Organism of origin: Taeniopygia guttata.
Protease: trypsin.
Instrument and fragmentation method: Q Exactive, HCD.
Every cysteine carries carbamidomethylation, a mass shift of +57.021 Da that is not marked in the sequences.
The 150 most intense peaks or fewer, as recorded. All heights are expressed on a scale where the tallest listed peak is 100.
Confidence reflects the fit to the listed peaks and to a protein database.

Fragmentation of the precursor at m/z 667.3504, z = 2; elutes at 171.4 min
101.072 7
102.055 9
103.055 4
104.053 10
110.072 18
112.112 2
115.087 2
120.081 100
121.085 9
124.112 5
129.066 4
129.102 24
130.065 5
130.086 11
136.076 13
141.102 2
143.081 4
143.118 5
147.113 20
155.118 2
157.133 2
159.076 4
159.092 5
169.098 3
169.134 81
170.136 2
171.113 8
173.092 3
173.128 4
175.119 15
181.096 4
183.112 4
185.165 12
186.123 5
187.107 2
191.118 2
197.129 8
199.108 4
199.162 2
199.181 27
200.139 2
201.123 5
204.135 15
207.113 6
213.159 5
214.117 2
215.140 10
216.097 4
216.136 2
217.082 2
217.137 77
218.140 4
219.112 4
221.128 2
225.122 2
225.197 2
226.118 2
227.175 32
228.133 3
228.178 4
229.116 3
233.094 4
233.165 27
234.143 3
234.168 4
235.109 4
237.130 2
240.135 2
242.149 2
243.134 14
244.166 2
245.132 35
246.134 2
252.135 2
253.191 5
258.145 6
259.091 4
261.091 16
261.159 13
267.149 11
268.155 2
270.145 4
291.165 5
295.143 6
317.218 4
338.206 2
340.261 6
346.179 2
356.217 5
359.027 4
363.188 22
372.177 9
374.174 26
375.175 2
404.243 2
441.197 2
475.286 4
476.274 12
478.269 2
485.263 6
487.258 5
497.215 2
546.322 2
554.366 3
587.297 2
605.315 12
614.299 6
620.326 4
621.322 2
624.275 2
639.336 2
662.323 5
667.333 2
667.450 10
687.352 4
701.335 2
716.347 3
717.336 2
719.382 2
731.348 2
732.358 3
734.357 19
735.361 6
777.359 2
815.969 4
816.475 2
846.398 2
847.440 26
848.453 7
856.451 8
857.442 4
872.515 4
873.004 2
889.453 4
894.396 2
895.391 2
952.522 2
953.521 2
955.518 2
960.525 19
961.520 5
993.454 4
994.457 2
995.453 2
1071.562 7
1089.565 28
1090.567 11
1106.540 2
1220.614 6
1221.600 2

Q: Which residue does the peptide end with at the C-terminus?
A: It is lysine (K).

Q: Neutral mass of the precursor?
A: 1332.686 Da, the result of (m/z minus 1.00728) times 2.

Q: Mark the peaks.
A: 217.137 a2, 245.132 b2, 1089.565 y9, 847.440 y7, 374.174 b3, 129.102 y1-H2O, 363.188 y3, 147.113 y1, 734.357 y6, 960.525 y8, 605.315 y5, 476.274 y4, 1090.567 y9 isotope, 130.086 y1-NH3, 104.053 imm M, 372.177 LEE internal, 102.055 imm E, 1071.562 y9-H2O, 485.263 ELLE internal, 1220.614 y10, 258.145 y2-H2O, 735.361 y6 isotope, 356.217 ELL internal, 487.258 b4, 218.140 a2 isotope, 716.347 y6-H2O, 375.175 b3 isotope, 246.134 b2 isotope, 338.206 ELL-H2O internal, 346.179 a3, 717.336 y6-NH3

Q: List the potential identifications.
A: LMELLEEISEK
Probability correct: 0.99

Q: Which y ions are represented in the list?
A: y1, y3, y4, y5, y6, y7, y8, y9 and y10.

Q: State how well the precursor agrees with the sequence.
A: That is an error of +1.2 ppm, since the calculated m/z is 667.3496.

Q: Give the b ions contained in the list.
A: b2, b3 and b4.